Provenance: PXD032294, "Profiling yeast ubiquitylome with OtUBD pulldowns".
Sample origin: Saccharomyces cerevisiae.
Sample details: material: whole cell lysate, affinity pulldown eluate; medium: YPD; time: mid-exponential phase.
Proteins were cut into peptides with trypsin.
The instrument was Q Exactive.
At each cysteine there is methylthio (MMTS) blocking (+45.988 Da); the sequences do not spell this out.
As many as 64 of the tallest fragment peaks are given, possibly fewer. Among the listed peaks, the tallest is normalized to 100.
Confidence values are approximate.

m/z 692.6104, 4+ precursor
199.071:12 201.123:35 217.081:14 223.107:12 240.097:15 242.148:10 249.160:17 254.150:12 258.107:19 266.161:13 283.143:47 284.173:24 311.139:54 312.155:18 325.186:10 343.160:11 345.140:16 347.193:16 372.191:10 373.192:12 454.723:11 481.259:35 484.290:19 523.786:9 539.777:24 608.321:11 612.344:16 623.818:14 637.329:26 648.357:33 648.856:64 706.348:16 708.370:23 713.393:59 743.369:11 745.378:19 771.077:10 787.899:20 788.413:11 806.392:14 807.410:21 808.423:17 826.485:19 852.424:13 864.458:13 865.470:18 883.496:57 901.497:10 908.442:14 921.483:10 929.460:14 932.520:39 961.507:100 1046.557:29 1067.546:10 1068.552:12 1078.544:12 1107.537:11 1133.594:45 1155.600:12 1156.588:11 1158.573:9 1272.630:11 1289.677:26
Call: LSEQPPHYLHYLGVSYGLTQSLHK
ID confidence: 90%
Chemical formula: C128H191N33O36
Monoisotopic mass: 2766.4129 Da
Cleavages seen: 11 of 23
Taxon: Saccharomyces cerevisiae
Neutral mass: 2766.412 Da
Order not shown by the fragments: L1-S2, E3-Q4, P5-L12, G13-V14, S21-L22, H23-K24
Peaks accounted for: b2 at 201.123, y2-H2O at 266.161, y2 at 284.173, b3-H2O at 312.155, int SEQ at 345.140, y4 at 484.290, y9 2+ at 523.786, y11-NH3 2+ at 608.321, y5 at 612.344, y6 at 713.393, int PPHYLH at 745.378, y7 at 826.485, b15-H2O 2+ at 852.424, y8 at 883.496, y9 at 1046.557, b19 2+ at 1078.544, y10 at 1133.594, y20 2+ at 1155.600, y12 at 1289.677